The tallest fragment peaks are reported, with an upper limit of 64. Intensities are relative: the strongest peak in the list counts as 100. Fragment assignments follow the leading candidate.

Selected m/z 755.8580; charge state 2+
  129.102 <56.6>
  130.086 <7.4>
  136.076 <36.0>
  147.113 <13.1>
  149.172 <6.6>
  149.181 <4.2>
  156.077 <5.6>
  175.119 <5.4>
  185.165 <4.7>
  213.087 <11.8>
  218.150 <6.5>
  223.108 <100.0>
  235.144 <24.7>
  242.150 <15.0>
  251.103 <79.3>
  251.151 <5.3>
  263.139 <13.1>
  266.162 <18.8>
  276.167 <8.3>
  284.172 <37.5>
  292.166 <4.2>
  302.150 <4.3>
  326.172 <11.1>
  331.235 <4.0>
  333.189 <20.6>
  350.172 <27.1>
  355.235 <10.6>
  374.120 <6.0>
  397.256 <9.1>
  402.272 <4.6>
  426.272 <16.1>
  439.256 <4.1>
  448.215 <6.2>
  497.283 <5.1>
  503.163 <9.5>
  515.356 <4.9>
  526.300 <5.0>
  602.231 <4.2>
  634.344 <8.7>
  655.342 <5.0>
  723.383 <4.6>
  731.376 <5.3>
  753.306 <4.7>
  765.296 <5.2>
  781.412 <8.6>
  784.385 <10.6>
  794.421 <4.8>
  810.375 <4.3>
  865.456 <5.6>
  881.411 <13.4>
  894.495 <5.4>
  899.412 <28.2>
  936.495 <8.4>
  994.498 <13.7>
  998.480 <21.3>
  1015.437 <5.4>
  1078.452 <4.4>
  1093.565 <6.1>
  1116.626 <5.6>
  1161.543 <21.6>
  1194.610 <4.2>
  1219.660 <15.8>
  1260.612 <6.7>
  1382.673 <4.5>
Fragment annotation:
- 129.102: y1-H2O
- 130.086: y1-NH3
- 136.076: Y immonium
- 147.113: y1
- 223.108: a2
- 235.144: YV-CO internal
- 251.103: b2
- 251.151: IH internal
- 263.139: YV internal
- 266.162: y2-H2O
- 284.172: y2
- 350.172: b3
- 374.120: DEE internal
- 397.256: y3
- 503.163: DEEE internal
- 526.300: y4
- 655.342: y5
- 784.385: y6
- 899.412: y7
- 998.480: y8
- 1161.543: y9
- 1260.612: y10
Candidate peptides:
1) SYVYVDEEEIHK [secure, 99%]
Modified residues: none
Molecular formula: C68H99N15O24
Theoretical neutral mass: 1509.6987 Da
Cleavages seen: 10 of 11
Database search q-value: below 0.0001
Source protein: C4-dicarboxylate anaerobic carrier (HMPREF0397_1069, D5RCY4)
Location: 271-282
Taxon: Fusobacterium nucleatum
Stretches of unproven order: S1-Y2
Looks chimeric with: YKPDILFHAAAHK/2 at m/z 755.91, with b2 292.166, y5 497.283, y6 634.344, y7 781.412, y8 894.495, y11 1219.660

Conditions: Sampled organism(s): Fusobacterium nucleatum subsp. nucleatum ATCC 23726. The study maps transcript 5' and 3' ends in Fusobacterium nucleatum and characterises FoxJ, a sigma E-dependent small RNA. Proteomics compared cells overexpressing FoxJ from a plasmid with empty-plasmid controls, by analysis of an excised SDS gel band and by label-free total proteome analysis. Conditions of this sample: strain: ATCC 23726; material: cells; genome: NZ_CP028109.1. Cleavage enzyme: trypsin. Acquired on Orbitrap Fusion with HCD.